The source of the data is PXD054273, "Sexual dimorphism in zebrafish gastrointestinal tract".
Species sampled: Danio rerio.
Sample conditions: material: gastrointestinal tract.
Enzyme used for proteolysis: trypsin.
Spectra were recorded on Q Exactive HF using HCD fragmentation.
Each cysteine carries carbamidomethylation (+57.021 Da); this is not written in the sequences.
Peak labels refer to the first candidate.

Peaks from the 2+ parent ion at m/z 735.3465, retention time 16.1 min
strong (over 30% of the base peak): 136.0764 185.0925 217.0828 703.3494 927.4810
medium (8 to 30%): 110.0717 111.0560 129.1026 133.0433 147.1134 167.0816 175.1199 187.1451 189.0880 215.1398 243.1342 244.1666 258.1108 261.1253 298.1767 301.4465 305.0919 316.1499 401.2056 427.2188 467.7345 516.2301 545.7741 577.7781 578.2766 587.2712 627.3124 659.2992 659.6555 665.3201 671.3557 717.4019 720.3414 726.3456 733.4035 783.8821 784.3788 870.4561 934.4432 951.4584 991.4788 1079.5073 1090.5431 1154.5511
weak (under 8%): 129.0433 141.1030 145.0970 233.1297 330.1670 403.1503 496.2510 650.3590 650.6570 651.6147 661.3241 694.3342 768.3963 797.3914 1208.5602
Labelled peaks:
imm(H) 110.0717
imm(Y) 136.0764
y1 175.1199
a2 189.0880
b2 217.0828
b3 316.1499
y7++ 467.7345
y8++ 496.2510
y9-CH4SO++ 545.7741
y9++ 577.7781
y9++ isotope 578.2766
y10++ 627.3124
y5 650.3590
precursor-CH4SO++ 703.3494
precursor-H2O++ 726.3456
y6-CH4SO 733.4035
y6 797.3914
y7-CH4SO 870.4561
y8-CH4SO 927.4810
y7 934.4432
y8 991.4788
y9-CH4SO 1090.5431
y9 1154.5511
Proposed peptide: SEVYGHM[Oxidation]QAYIR [99%]
Formula: C64H96N18O20S
Calculated mass: 1468.6769 Da
Backbone bonds with an ion: 7 of 11
From protein: Aminopeptidase (anpepb.1, A4FUN4)
Residues: 710-721
Organism: Danio rerio
Measured neutral mass: 1468.678 Da